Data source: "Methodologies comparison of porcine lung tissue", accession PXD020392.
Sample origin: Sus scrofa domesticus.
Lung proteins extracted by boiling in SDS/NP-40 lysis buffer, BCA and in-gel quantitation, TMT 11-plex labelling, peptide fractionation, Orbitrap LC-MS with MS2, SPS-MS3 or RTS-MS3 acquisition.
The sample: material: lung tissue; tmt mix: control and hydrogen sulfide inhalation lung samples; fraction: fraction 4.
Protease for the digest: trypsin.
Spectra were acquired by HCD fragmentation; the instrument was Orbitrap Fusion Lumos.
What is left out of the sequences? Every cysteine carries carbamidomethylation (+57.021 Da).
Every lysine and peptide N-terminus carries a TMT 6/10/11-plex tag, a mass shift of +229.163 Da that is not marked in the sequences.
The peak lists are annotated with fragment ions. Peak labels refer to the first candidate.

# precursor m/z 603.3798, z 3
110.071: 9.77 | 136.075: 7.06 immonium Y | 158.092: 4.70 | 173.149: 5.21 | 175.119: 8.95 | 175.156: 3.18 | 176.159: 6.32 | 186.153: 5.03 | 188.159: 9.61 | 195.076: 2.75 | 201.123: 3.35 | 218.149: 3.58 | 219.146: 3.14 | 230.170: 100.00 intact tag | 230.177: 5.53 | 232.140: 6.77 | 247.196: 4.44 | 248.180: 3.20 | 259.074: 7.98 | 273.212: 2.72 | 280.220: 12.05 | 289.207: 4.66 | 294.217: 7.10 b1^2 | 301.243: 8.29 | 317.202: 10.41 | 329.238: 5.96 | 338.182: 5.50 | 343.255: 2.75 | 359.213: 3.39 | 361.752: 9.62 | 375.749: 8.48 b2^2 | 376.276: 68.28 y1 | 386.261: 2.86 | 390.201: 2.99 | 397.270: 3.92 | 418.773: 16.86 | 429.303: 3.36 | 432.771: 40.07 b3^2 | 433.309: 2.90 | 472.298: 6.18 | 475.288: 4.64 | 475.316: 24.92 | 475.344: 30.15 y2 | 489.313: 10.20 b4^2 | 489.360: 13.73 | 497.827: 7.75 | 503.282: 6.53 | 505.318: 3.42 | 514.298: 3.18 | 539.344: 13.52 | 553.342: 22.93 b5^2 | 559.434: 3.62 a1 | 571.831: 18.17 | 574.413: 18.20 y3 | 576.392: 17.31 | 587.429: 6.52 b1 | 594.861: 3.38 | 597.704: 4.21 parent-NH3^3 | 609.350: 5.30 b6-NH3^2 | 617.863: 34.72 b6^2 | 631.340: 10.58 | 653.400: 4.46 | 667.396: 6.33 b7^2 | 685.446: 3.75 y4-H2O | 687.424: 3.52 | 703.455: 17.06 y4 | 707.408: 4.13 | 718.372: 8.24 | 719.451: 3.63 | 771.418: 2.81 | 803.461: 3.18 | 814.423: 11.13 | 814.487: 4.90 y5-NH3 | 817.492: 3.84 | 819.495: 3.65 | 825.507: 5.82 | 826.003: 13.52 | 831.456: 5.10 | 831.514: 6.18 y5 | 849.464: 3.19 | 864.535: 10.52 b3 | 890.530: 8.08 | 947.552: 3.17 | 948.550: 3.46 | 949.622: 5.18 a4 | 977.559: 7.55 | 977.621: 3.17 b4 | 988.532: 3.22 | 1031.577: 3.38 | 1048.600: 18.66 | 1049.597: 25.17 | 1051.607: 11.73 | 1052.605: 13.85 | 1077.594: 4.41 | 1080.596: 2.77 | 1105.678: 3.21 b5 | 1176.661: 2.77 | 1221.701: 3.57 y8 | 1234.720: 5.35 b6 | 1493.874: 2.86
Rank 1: KYNLQEVVK - 99%
Mods: only the fixed ones
Calculated mass: 1807.1176 Da
Precursor mass error: -0.0 ppm
Explained intensity: 46%
Backbone bonds with an ion: 8 of 8
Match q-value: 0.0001
Measured neutral mass: 1807.118 Da